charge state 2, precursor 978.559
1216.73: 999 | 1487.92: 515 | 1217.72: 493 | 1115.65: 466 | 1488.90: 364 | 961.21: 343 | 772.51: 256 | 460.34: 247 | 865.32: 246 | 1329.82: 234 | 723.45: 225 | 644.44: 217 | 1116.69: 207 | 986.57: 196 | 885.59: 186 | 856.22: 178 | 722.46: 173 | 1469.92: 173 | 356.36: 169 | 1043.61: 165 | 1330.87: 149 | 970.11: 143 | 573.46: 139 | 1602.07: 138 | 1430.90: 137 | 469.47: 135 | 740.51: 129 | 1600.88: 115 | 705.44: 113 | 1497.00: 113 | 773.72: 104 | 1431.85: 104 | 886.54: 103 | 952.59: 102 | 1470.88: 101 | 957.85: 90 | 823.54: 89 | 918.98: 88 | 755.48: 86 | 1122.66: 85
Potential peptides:
* LNQIGTLTETLQAIELAK, probability 0.99
Formula: C86H150N22O29
Calculated monoisotopic mass: 1955.0939 Da
Share of listed intensity explained: 87%
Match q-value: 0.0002
Neutral mass: 1955.103 Da
Order taken from the database: L1-N2, E15-K18
Marked peaks: 460.34 y4+, 573.46 y5+, 644.44 y6+, 772.51 y7+, 885.59 y8+, 986.57 y9+, 1115.65 y10+, 1216.73 y11+, 1329.82 y12+, 1430.90 y13+, 1487.92 y14+, 1600.88 y15+, 865.32 y16++, 356.36 b3+, 469.47 b4+, 740.51 b7+, 1497.00 b14+, 755.48 y7-NH3+, 1469.92 y14-H2O+, 856.22 y16-H2O++, 722.46 b7-H2O+, 723.45 b7-NH3+, 823.54 b8-H2O+, 952.59 b9-H2O+, 1043.61 a10+, 886.54 y8+ M+1, 1116.69 y10+ M+1, 1217.72 y11+ M+1, 1330.87 y12+ M+1, 1431.85 y13+ M+1, 1488.90 y14+ M+1, 1602.07 y15+ M+1

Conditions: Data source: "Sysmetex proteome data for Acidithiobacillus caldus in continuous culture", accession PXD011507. This one is from Acidithiobacillus caldus. Reference proteome of the acidophilic sulfur-oxidising bacterium Acidithiobacillus caldus grown axenically in continuous culture, part of a biomining project studying planktonic and biofilm cells of single and mixed acidophile cultures on chalcopyrite. Sample details: strain: DSM 8584; genome: GCF_000175575.2; setting: axenic continuous culture, 38 °C; medium: Mackintosh basal salt medium with 5 mM potassium tetrathionate, pH 2.0. Protein digestion was performed with trypsin. Acquisition: CID on LTQ Orbitrap Elite. Fragments were measured at unit resolution, so match them within 0.5 m/z.